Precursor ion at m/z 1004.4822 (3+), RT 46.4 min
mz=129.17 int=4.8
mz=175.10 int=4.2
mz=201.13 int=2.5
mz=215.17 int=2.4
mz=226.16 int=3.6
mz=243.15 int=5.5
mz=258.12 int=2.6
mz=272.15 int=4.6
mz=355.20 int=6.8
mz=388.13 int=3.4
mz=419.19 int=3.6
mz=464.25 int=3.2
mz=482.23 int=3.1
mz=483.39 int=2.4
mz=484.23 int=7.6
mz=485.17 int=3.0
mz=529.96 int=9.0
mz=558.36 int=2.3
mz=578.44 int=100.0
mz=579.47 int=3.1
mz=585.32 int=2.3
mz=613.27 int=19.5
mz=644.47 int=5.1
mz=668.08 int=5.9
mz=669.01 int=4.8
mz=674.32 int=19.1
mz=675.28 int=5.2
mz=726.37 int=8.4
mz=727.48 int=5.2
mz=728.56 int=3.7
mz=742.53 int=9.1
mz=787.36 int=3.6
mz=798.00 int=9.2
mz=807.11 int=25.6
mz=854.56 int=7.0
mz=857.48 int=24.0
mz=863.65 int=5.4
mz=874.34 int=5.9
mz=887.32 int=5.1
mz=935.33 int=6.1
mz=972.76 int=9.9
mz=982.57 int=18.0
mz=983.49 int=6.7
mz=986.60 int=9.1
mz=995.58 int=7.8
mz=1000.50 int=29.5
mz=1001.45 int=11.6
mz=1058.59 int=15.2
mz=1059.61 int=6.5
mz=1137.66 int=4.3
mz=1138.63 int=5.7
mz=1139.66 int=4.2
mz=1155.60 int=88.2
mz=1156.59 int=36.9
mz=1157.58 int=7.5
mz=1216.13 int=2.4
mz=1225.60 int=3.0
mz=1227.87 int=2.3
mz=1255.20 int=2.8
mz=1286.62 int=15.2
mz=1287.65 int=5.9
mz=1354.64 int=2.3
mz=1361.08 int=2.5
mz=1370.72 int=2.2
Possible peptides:
1) IEAENEKSVPQEEEIMPPSSLPSNNSR (prob. 99%)
Mods: none
Organism: Mus musculus
Residues the ladder does not order: I1-E2, A3-V9, P10-Q11, P18-S19, P22-S26
Fragment annotation:
| m/z | ion |
|---|---|
| 175.10 | y1 |
| 674.32 | y6 |
| 787.36 | y7 |
| 874.34 | y8 |
| 1058.59 | y10 |
| 529.96 | y10(2+) |
| 1155.60 | y11 |
| 578.44 | y11(2+) |
| 1286.62 | y12 |
| 243.15 | b2 |
| 1000.50 | b9 |
| 1225.60 | b11 |
| 613.27 | b11(2+) |
| 1354.64 | b12 |
| 742.53 | b13(2+) |
| 807.11 | b14(2+) |
| 863.65 | b15(2+) |
| 1137.66 | y11-H2O |
| 1138.63 | y11-NH3 |
| 982.57 | b9-H2O |
| 798.00 | b14-H2O(2+) |
| 215.17 | a2 |
| 857.48 | y8-NH3 or y23(3+) |
| 675.28 | y6 isotope |
| 1001.45 | b9 isotope |
| 1059.61 | y10 isotope |
| 1139.66 | y11-NH3 isotope |
| 1156.59 | y11 isotope |
| 1287.65 | y12 isotope |

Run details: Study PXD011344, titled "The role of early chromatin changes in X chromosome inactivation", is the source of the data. Origin (species): Mus musculus. The sample: strain: TX1072 female embryonic stem cell line or derived clone; material: embryonic stem cell nuclear extract; extract: anti-FLAG immunoprecipitation, on-bead digest. Protease used: trypsin. Setup: Orbitrap Fusion, HCD. Fragment masses are of low resolution, good to about 0.5 m/z.